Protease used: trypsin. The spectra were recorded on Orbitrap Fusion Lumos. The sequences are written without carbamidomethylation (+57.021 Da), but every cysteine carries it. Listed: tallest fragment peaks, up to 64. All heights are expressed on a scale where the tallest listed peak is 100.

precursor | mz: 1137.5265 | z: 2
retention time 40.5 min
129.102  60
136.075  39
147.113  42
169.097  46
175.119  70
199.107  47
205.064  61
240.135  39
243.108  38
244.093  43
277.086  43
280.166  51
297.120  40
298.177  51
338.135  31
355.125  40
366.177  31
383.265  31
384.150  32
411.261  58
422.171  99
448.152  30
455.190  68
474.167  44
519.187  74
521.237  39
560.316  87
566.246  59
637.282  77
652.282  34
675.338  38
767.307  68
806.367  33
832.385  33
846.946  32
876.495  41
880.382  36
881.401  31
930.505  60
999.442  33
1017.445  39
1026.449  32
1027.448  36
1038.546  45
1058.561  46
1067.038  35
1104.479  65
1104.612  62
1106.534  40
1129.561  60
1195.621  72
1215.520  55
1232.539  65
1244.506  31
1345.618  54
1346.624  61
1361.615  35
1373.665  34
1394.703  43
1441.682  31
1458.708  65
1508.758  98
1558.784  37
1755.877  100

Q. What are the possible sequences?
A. GM[Oxidation]ENAPTVILQSHIDMVCDK
Conf.: 99%
Lower-ranked matches: none close

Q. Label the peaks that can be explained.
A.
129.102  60 [y1-H2O]
136.075  39 [none]
147.113  42 [y1]
169.097  46 [none]
175.119  70 [none]
199.107  47 [none]
205.064  61 [b2]
240.135  39 [none]
243.108  38 [none]
244.093  43 [none]
277.086  43 [none]
280.166  51 [int. PTV-H2O]
297.120  40 [none]
298.177  51 [int. PTV]
338.135  31 [none]
355.125  40 [none]
366.177  31 [int. HID]
383.265  31 [none]
384.150  32 [b4-CH4SO]
411.261  58 [int. PTVI]
422.171  99 [y3]
448.152  30 [b4]
455.190  68 [b5-CH4SO]
474.167  44 [none]
519.187  74 [b5]
521.237  39 [y4]
560.316  87 [none]
566.246  59 [none]
637.282  77 [none]
652.282  34 [y5]
675.338  38 [none]
767.307  68 [y6]
806.367  33 [none]
832.385  33 [none]
846.946  32 [none]
876.495  41 [none]
880.382  36 [y7]
881.401  31 [none]
930.505  60 [none]
999.442  33 [y8-H2O]
1017.445  39 [y8]
1026.449  32 [none]
1027.448  36 [none]
1038.546  45 [none]
1058.561  46 [none]
1067.038  35 [none]
1104.479  65 [y9]
1104.612  62 [none]
1106.534  40 [none]
1129.561  60 [none]
1195.621  72 [none]
1215.520  55 [y10-NH3]
1232.539  65 [y10]
1244.506  31 [none]
1345.618  54 [y11]
1346.624  61 [y11 isotope]
1361.615  35 [none]
1373.665  34 [none]
1394.703  43 [none]
1441.682  31 [y12-NH3]
1458.708  65 [y12]
1508.758  98 [none]
1558.784  37 [b15-CH4SO]
1755.877  100 [y15]

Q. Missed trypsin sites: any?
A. No missed sites.